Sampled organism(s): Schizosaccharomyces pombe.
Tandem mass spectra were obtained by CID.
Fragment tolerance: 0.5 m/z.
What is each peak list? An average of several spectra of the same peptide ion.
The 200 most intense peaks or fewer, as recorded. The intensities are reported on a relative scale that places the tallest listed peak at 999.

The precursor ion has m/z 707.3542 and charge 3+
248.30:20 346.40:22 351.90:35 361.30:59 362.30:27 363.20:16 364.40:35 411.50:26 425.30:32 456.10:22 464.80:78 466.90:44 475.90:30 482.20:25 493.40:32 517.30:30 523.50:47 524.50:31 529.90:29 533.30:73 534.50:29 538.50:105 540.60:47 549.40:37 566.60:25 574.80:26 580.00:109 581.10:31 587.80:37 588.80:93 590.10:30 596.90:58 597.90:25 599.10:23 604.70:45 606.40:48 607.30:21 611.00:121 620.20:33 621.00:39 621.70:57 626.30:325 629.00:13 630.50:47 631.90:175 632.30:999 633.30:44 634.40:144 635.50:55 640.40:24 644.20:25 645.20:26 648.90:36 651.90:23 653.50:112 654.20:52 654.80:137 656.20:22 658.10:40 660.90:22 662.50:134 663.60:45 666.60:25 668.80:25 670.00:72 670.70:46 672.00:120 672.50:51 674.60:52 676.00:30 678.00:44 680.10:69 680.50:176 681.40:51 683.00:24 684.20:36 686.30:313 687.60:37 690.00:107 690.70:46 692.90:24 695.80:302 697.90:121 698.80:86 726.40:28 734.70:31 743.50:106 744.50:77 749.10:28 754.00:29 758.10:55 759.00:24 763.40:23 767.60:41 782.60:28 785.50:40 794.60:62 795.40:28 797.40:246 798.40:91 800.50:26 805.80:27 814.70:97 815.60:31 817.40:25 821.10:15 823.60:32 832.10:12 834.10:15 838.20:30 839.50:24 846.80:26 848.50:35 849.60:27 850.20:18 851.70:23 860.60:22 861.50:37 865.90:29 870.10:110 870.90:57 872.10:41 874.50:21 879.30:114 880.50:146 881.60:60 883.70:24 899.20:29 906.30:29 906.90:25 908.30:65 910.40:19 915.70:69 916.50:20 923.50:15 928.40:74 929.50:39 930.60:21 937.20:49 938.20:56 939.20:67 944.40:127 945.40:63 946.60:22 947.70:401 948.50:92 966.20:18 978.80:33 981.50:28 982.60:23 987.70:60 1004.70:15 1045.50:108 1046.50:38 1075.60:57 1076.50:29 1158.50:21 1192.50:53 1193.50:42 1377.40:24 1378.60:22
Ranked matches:
- LLHELHGQFTM(ox)YTGDLTK - near certain
Elemental formula: C95H146N24O29S; Calculated mass: 2119.0408 Da; Share of listed intensity explained: 40%; Protein match: Sterol-4-alpha-carboxylate 3-dehydrogenase erg26, decarboxylating (erg26, O43050); Position in protein: 41-58; Order taken from the database: G14-D15, L16-K18
Peak identities: y3 = 361.30, y5 = 533.30, b9++ = 538.50, b10-H2O++ = 580.00, b10++ = 588.80, b5 = 606.40, b5 isotope = 607.30, y16+++ = 632.30, y6 = 634.40, y6 isotope = 635.50, b11-H2O++ = 653.50, b11++ = 662.50, y12-H2O++ = 680.50, b6 = 743.50, y7 = 797.40, y7 isotope = 798.40, b7 = 800.50, y14++ = 814.70, y15-H2O++ = 870.10, y15++ = 879.30, b15++ = 880.50, y8 = 944.40, y8 isotope = 945.40, y16++ = 947.70, y9 = 1045.50, y9 isotope = 1046.50, b9 = 1075.60, b9 isotope = 1076.50, y10 = 1192.50, y10 isotope = 1193.50